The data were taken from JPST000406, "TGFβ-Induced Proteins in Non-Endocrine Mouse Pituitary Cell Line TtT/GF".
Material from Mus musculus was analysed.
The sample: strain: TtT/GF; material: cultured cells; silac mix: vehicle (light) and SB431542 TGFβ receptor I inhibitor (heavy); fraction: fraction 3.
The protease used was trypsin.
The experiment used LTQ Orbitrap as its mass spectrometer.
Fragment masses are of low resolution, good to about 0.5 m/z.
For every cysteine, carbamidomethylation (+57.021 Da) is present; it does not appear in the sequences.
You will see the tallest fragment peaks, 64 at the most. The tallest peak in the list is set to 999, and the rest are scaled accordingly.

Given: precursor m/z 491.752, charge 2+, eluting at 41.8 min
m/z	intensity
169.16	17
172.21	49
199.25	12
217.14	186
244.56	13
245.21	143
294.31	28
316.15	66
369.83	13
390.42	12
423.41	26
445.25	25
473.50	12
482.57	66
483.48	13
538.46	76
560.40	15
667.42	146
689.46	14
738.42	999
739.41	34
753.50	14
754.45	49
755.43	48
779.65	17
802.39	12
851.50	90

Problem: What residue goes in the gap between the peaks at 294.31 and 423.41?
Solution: The difference is 129.10, which corresponds to glutamate (E), residue mass 129.04.

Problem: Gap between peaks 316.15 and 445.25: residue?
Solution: The gap comes to 129.10. The residue that fits is glutamate (E), residue mass 129.04.

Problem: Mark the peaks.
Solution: 217.14 is a2+; 245.21 is b2+; 294.31 is y2+; 316.15 is b3+; 423.41 is y3+; 445.25 is b4+; 538.46 is y4+; 667.42 is y5+; 738.42 is y6+; 739.41 is y6+ 13C; 802.39 is b7+; 851.50 is y7+

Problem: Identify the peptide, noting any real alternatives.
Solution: MLAEDELR[+6.0201] (firm)

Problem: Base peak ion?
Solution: That's y6+ at m/z 738.42, in other words the last 6 residues (AEDELR), charge 1+.

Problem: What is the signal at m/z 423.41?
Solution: The m/z 423.41 peak is y3+, meaning the last 3 residues (ELR), charge 1+.